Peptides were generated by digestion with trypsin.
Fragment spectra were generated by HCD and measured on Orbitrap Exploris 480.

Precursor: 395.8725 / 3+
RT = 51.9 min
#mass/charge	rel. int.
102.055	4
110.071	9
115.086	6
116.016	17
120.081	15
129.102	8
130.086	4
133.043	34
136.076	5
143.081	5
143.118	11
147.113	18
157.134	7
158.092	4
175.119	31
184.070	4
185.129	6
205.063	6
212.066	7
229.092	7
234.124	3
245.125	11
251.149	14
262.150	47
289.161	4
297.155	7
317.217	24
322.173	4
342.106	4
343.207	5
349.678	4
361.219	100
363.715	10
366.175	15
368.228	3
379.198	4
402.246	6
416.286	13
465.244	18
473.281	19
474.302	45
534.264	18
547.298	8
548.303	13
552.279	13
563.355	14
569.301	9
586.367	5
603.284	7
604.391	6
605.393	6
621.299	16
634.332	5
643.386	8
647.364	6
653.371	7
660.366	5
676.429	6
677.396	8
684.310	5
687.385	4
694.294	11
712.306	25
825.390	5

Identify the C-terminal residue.
Arginine [R].

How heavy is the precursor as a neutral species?
Take the m/z, subtract 1.00728, multiply what remains by 3, and you get 1184.596 Da.

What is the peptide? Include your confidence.
LHDVSC(cam)LVSR - 99%

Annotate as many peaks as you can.
Imm-H 110.07
Imm-C(cam) 133.04
y(1)-NH3 158.09
y(1) 175.12
y(2)-NH3 245.13
b(2) 251.15
y(2) 262.15
y(3)-H2O 343.21
y(3) 361.22
b(3) 366.18
b(4) 465.24
y(4) 474.30
b(5)-H2O 534.26
b(5) 552.28
y(5) 634.33
a(6) 684.31
b(6)-H2O 694.29
b(6) 712.31
b(7) 825.39
Probably mixed in: M(ox)GLALNR [z=2] - b(2) 205.06, y(2) 289.16, y(3) 402.25, y(4) 473.28, y(5) 586.37, y(6) 643.39